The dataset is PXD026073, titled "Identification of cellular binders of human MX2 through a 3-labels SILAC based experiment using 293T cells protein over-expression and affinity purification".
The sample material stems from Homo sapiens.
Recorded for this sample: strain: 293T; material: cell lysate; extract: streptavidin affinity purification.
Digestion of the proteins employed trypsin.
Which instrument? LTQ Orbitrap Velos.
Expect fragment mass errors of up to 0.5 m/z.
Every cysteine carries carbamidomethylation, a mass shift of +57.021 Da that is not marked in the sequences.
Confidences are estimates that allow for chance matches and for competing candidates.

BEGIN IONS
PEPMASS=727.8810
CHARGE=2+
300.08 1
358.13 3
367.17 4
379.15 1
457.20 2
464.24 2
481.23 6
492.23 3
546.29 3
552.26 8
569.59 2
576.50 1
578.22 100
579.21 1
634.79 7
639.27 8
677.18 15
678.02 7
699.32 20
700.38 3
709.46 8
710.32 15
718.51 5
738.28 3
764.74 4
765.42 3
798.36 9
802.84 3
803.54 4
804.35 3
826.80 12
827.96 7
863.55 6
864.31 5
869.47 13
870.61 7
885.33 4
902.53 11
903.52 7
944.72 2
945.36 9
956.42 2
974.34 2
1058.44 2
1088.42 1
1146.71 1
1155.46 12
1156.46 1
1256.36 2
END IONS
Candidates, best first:
1. EGLPLM[Oxidation]VFANWR[Label:13C(6)], probability 0.99
Formula: C61[13C]6H101N17O17S | Theoretical neutral mass: 1453.7483 Da | Precursor mass error: -0.6 ppm | Share of listed intensity explained: 56% | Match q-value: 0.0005 | Species: Homo sapiens | Order not shown by the fragments: E1-G2, P4-L5, W11-R12
Assigned peaks:
b3: 300.08
y2: 367.17
b4-18: 379.15
y3: 481.23
b5-18: 492.23
y4: 552.26
y9^2: 578.22
y10^2: 634.79
b6-18: 639.27
y5: 699.32
y5 13C: 700.38
b7-18: 738.28
y6: 798.36
b8-18: 885.33
y7: 945.36
b9-18: 956.42
y9: 1155.46
y9 13C: 1156.46